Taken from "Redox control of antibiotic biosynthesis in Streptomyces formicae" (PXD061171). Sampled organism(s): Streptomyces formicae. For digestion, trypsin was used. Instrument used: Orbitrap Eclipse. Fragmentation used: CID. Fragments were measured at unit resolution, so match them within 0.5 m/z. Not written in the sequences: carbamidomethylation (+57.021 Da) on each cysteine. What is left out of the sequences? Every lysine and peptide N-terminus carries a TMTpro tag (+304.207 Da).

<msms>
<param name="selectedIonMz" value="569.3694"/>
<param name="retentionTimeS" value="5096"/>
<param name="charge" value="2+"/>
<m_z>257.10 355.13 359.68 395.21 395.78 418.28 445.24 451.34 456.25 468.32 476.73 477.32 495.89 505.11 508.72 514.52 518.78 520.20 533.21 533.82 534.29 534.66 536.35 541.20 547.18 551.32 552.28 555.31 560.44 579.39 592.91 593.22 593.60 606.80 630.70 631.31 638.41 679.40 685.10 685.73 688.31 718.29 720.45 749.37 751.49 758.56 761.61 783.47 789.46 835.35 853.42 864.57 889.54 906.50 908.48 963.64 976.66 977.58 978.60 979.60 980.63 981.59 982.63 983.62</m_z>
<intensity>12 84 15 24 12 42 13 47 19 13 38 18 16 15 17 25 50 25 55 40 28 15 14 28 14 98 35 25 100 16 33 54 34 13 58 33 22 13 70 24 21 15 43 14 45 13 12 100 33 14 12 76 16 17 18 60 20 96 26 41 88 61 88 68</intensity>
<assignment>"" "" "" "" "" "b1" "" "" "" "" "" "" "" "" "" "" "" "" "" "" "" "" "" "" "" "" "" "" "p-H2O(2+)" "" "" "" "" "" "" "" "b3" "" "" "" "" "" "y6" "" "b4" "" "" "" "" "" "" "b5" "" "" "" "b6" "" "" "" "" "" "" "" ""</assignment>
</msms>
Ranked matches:
  LGYLLVR, 90%
Mods: only the fixed ones | Molecular formula: C48[13C]7H93N11[15N]2O12 | Calculated mass: 1136.7242 Da | Precursor error: +0.0 ppm | Explained intensity: 17% | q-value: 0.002 | Protein match: Uncharacterized protein (KY5_3297c, A0A291QA13) | Protein positions: 365-371 | Protein's organism: Streptomyces formicae